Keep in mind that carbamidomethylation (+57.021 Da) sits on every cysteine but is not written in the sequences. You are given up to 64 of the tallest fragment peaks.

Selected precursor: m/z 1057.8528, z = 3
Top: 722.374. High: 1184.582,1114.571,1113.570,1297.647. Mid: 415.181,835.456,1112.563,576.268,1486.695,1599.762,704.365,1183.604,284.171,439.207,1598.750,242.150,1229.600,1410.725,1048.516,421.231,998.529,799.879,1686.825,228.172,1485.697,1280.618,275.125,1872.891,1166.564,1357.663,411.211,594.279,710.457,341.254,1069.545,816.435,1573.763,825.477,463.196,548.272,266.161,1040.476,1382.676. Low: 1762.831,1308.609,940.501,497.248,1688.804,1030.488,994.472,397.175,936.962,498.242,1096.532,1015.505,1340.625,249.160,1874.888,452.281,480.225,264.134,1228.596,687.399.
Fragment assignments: {"228.172": "b(2)", "242.150": "internal IQ", "266.161": "y(2)-18", "275.125": "internal HH", "284.171": "y(2)", "341.254": "b(3)", "415.181": "internal DPTT", "421.231": "y(3)", "439.207": "internal PGFH", "452.281": "b(4)-17", "463.196": "internal NANY", "548.272": "y(9)-17^2", "576.268": "internal PGFHH", "710.457": "b(6)", "722.374": "y(6)", "799.879": "b(14)^2", "825.477": "b(7)", "835.456": "y(7)", "936.962": "y(16)-18^2", "940.501": "b(8)", "994.472": "y(17)^2", "998.529": "y(8)", "1030.488": "b(18)^2", "1069.545": "b(9)", "1112.563": "y(9)", "1166.564": "b(10)-18", "1183.604": "y(10)", "1184.582": "b(10)", "1280.618": "y(11)-17", "1297.647": "y(11)", "1382.676": "b(12)", "1410.725": "y(12)", "1573.763": "y(13)", "1598.750": "b(14)", "1599.762": "b(14)+i", "1688.804": "y(14)", "1872.891": "y(16)-18", "1874.888": "b(16)"}
Peptide: VKIQQLDDEDPTTDYINANYIPGFHHK
Estimated probability: 0.50
Close rivals: VKLQQLDDEDPTTDYINANYIPGFHHK (confidence 0.50)
Measured neutral mass: 3170.537 Da

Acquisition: Sample origin: Dreissena polymorpha. Peptides were produced with trypsin as the protease. The instrument was Q Exactive.